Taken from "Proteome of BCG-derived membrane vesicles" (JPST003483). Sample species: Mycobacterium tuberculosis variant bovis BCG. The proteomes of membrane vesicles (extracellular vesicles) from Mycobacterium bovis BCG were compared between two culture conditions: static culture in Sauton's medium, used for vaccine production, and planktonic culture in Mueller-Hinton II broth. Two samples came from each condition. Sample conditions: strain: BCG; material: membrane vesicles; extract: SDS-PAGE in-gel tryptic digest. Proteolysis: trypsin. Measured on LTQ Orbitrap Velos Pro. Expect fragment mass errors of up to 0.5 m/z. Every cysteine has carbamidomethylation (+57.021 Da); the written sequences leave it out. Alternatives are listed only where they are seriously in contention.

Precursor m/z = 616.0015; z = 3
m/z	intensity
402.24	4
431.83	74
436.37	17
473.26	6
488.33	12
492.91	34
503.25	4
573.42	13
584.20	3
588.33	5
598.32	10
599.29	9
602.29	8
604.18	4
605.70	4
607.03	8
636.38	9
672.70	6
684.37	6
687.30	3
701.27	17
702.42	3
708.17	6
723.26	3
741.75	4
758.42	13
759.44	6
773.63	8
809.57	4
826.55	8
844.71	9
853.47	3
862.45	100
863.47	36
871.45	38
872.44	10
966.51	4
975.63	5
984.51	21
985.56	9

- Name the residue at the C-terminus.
  Residue: arginine (R).

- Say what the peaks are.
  {"y3": 402.24, "y7^2": 431.83, "b10^2": 436.37, "y4": 473.26, "y8^2": 488.33, "b11^2": 492.91, "b6": 503.25, "y10^2": 573.42, "b7-H2O": 584.20, "b7": 602.29, "y5": 636.38, "b14^2": 687.30, "b8": 701.27, "b8 isotope": 702.42, "b9": 758.42, "b9 isotope": 759.44, "y14^2": 773.63, "y16^2": 844.71, "b10-H2O": 853.47, "y7": 862.45, "y7 isotope": 863.47, "b10": 871.45, "b10 isotope": 872.44, "b11-H2O": 966.51, "y8": 975.63, "b11": 984.51, "b11 isotope": 985.56}

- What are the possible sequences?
  #1 SAAAMAVVGLLPEYAQVR: confident

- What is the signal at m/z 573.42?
  It is y10^2 at m/z 573.42: the last 10 residues (GLLPEYAQVR), charge 2+.